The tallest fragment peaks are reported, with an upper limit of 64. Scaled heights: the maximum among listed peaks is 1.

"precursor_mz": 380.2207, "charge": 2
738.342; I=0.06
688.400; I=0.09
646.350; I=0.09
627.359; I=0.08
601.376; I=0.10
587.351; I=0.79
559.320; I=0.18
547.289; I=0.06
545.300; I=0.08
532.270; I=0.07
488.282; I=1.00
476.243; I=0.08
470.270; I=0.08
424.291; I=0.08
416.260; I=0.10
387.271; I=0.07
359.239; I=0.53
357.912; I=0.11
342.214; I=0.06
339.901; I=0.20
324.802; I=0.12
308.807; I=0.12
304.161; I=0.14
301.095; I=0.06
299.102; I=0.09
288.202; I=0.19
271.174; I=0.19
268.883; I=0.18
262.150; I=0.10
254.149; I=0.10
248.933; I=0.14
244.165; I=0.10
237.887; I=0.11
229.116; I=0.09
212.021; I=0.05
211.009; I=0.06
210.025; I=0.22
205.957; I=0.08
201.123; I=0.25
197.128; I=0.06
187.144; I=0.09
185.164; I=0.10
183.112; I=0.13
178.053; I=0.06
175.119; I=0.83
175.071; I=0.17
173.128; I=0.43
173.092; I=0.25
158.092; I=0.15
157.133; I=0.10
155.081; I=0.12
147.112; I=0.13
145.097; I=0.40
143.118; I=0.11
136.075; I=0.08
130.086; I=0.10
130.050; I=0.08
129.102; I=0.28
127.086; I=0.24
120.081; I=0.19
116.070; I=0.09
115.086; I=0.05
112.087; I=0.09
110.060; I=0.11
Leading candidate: ATVEAIR
ID confidence: 99%
Elemental formula: C32H58N10O11; Theoretical neutral mass: 758.4287 Da; Backbone bonds with an ion: 6 of 6; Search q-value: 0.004; Protein's organism: Synechococcus elongatus; Residues whose order the peaks leave open: none
Annotation: [(112.087, "immonium R-NH3"), (145.097, "a2"), (155.081, "b2-H2O"), (158.092, "y1-NH3"), (173.092, "b2"), (173.128, "int. TV-CO"), (175.119, "y1"), (183.112, "int. TV-H2O"), (201.123, "int. TV"), (229.116, "int. VE"), (244.165, "a3"), (254.149, "b3-H2O"), (271.174, "y2-NH3"), (288.202, "y2"), (342.214, "y3-NH3"), (359.239, "y3"), (470.270, "y4-H2O"), (488.282, "y4"), (587.351, "y5"), (688.400, "y6")]

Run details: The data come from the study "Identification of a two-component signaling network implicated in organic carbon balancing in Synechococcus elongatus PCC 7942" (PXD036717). The analysed material came from Synechococcus elongatus PCC 7942 = FACHB-805. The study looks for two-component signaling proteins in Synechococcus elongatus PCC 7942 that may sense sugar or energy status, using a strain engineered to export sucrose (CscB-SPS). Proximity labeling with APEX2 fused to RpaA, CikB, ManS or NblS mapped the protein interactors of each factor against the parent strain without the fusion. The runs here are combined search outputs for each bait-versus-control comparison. Digestion: trypsin. Tandem mass spectra were obtained on Q Exactive. Peaks come from MaxQuant's processed lists, in which most multiply charged fragments are given as 1+.